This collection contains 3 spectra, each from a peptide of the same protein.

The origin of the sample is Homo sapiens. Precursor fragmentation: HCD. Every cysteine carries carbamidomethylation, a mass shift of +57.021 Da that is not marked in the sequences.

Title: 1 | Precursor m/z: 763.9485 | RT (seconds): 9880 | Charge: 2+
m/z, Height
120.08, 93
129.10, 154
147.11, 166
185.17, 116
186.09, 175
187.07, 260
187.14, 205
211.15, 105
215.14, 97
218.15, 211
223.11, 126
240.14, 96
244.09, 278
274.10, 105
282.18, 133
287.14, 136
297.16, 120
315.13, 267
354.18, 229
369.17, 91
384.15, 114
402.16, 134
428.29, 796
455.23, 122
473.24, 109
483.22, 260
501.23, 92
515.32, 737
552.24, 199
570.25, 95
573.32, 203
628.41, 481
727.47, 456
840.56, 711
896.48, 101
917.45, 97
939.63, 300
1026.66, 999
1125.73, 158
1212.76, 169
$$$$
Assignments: 147.11 = y1 +K, 218.15 = y2 +A, 428.29 = y4 +PL, 515.32 = y5 +S, 628.41 = y6 +L, 727.47 = y7 +V, 840.56 = y8 +L, 939.63 = y9 +V, 1026.66 = y10 +S, 1125.73 = y11 +V, 1212.76 = y12 +S, 186.09 = b3 +AGG, 315.13 = b4 +E, 402.16 = b5 +S, 501.23 = b6 +V, 129.10 = y1-H2O, 384.15 = b5-H2O, 483.22 = b6-H2O, 570.25 = b7-H2O, 287.14 = a4, 473.24 = a6, 187.07 = int GE, 211.15 = int PL, 244.09 = int GGE, 274.10 = int GES, 282.18 = int PLA
ID: AGGESVSVLVLSPLAK
Certainty: 0.99

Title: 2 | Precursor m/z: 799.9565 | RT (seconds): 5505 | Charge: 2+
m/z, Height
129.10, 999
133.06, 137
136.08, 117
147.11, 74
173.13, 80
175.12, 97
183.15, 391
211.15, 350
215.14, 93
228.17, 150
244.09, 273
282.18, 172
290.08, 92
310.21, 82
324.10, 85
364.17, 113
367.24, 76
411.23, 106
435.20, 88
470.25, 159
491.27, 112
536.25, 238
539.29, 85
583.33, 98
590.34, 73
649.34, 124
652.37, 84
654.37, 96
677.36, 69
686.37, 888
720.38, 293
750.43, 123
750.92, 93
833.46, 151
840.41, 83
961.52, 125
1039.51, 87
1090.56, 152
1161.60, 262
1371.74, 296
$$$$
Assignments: 147.11 = y1 +K, 364.17 = y3 +GC, 435.20 = y4 +A, 536.25 = y5 +T, 649.34 = y6 +I, 720.38 = y7 +A, 833.46 = y8 +I, 961.52 = y9 +Q, 1090.56 = y10 +E, 1161.60 = y11 +A, 1371.74 = y13 +PL, 686.37 = y13++, 228.17 = b2 +VK, 129.10 = y1-H2O, 211.15 = b2-NH3, 215.14 = int IT, 282.18 = int PLA, 411.23 = int PLAE, 539.29 = int PLAEQ, 652.37 = int PLAEQI
ID: VKPLAEQIAITAGCK
Certainty: 0.99

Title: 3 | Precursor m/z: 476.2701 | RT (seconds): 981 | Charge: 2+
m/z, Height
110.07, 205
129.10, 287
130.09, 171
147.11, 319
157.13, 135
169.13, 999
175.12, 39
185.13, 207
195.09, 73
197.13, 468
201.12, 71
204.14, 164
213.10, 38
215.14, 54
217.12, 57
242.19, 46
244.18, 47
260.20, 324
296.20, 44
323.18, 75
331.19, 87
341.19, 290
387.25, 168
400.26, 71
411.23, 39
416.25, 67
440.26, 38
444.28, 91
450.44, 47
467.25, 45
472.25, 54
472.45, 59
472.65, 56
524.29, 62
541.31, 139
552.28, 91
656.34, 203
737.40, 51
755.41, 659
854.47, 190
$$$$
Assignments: 147.11 = y1 +K, 204.14 = y2 +G, 341.19 = y3 +H, 440.26 = y4 +V, 541.31 = y5 +T, 656.34 = y6 +D, 755.41 = y7 +V, 854.47 = y8 +V, 197.13 = b2 +PV, 296.20 = b3 +V, 411.23 = b4 +D, 129.10 = y1-H2O, 130.09 = y1-NH3, 323.18 = y3-H2O, 524.29 = y5-NH3, 737.40 = y7-H2O, 169.13 = a2, 195.09 = int HG, 201.12 = int TV, 110.07 = imm H
ID: PVVDTVHGK
Certainty: 0.99

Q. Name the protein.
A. Liver carboxylesterase 1 (CES1, P23141).

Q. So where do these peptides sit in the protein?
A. PVVDTVHGK (24-32), AGGESVSVLVLSPLAK (222-237), VKPLAEQIAITAGCK (261-275).

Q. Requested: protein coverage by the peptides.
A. They cover 40 of 567 residues (7%).